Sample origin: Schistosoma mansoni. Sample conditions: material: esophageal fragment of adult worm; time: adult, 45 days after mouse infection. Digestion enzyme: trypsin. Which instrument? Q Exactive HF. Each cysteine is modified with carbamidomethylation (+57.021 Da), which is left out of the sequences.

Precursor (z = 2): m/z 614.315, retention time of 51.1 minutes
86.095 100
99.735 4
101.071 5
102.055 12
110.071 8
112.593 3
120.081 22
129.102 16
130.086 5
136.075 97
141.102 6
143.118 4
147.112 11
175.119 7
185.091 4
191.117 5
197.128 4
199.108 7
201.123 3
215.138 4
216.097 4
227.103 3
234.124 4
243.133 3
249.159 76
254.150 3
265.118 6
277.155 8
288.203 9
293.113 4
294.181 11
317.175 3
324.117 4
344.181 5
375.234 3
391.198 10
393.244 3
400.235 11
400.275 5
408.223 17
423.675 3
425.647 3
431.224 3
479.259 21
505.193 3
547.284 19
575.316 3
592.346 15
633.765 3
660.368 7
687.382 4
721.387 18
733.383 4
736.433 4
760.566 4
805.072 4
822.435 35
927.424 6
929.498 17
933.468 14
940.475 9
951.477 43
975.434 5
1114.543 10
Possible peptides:
1) LYETELANFK (99%)
PTMs: none
Chemical formula: C57H86N12O18
From protein: Putative phospholipase A-2-activating protein (A0A3Q0KCV0)
Species: Schistosoma mansoni
Observed mass: 1226.615 Da
Ion assignments: 86.095: L/I immonium, 102.055: E immonium, 120.081: F immonium, 129.102: y1-H2O, 130.086: y1-NH3, 136.075: Y immonium, 147.112: y1, 215.138: EL-CO internal, 243.133: EL internal, 249.159: a2, 265.118: YE-CO internal, 277.155: b2, 293.113: YE internal, 294.181: y2, 344.181: TEL internal, 391.198: y3-NH3, 408.223: y3, 479.259: y4, 575.316: y5-NH3, 592.346: y5, 721.387: y6, 822.435: y7, 933.468: y8-H2O, 951.477: y8, 1114.543: y9